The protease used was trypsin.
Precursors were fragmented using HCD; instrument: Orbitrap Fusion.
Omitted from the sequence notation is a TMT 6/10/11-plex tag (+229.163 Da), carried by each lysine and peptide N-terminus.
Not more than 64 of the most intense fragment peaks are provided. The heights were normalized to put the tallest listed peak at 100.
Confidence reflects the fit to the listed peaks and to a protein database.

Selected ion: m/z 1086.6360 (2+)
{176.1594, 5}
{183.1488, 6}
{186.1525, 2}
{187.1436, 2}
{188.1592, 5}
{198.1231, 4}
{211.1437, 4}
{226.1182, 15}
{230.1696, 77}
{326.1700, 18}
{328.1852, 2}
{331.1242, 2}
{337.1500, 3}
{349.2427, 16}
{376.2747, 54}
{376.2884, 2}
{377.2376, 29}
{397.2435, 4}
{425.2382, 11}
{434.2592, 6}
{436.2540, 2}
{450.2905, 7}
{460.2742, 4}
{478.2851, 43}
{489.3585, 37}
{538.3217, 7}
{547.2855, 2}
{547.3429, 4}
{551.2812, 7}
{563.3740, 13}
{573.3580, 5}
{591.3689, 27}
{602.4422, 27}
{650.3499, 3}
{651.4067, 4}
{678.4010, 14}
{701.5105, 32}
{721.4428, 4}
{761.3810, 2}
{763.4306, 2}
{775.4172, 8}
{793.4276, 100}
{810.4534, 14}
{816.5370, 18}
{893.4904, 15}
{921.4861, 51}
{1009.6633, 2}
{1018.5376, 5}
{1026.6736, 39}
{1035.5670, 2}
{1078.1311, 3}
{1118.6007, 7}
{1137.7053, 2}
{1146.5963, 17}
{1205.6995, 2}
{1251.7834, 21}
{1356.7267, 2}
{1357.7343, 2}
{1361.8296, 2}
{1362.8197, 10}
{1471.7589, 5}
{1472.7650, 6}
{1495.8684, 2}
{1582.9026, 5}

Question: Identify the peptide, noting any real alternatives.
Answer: FTISDQPQPIDVLLK (firm)

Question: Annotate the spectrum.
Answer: 183.15 int PI-CO, 198.12 int QP-CO, 211.14 int PI, 226.12 int QP, 230.17 intact tag, 326.17 int PID, 328.19 int IDV, 331.12 int SDQ, 349.24 a1, 376.27 y1, 377.24 b1, 425.24 int PIDV, 436.25 int PQPI, 450.29 a2, 460.27 b2-H2O, 478.29 b2, 489.36 y2, 538.32 int PIDVL, 551.28 int PQPID, 563.37 a3, 573.36 b3-H2O, 591.37 b3, 602.44 y3, 650.35 int PQPIDV, 651.41 int PIDVLL, 678.40 b4, 701.51 y4, 775.42 b5-H2O, 793.43 b5, 816.54 y5, 893.49 a6, 921.49 b6, 1018.54 b7, 1026.67 y7, 1078.13 precursor-NH3^2, 1118.60 a8, 1137.71 y8-NH3, 1146.60 b8, 1251.78 y9, 1356.73 b10, 1357.73 b10 M+1, 1361.83 y10-H2O, 1362.82 y10-NH3, 1471.76 b11, 1472.77 b11 M+1

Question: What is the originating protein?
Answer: Cullin-associated NEDD8-dissociated protein 1 (Cand1, Q9VKY2), residues 1007 to 1021.